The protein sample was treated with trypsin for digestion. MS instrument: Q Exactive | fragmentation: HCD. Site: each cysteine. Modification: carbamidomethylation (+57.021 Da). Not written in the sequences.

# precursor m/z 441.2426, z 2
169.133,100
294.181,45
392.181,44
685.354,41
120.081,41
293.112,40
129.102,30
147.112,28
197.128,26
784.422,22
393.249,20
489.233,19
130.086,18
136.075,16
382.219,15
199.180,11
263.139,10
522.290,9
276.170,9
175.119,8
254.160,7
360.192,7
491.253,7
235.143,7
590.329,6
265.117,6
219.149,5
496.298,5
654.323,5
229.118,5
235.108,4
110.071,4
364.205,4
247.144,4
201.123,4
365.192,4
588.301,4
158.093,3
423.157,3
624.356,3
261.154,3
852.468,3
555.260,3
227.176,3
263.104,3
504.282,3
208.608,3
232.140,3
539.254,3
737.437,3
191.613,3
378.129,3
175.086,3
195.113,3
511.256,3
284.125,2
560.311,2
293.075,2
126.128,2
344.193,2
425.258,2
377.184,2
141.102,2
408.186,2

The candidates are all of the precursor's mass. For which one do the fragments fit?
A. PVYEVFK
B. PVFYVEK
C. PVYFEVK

Pick A, PVYEVFK. Per candidate, the matched b and y ions number 10 for A, 5 for B and 6 for C.

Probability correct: 99%
Fragment matches:
m/z 120.08: imm. F
m/z 129.10: y1-H2O
m/z 130.09: y1-NH3
m/z 136.08: imm. Y
m/z 147.11: y1
m/z 169.13: a2
m/z 197.13: b2
m/z 201.12: int. EV-CO
m/z 219.15: int. VF-CO
m/z 229.12: int. EV
m/z 235.14: int. VY-CO
m/z 247.14: int. VF
m/z 263.14: int. VY
m/z 265.12: int. YE-CO
m/z 276.17: y2-H2O
m/z 293.11: int. YE
m/z 294.18: y2
m/z 360.19: b3
m/z 392.18: int. VYE
m/z 393.25: y3
m/z 489.23: b4
m/z 491.25: int. VYEV
m/z 504.28: y4-H2O
m/z 522.29: y4
m/z 588.30: b5
m/z 685.35: y5
m/z 784.42: y6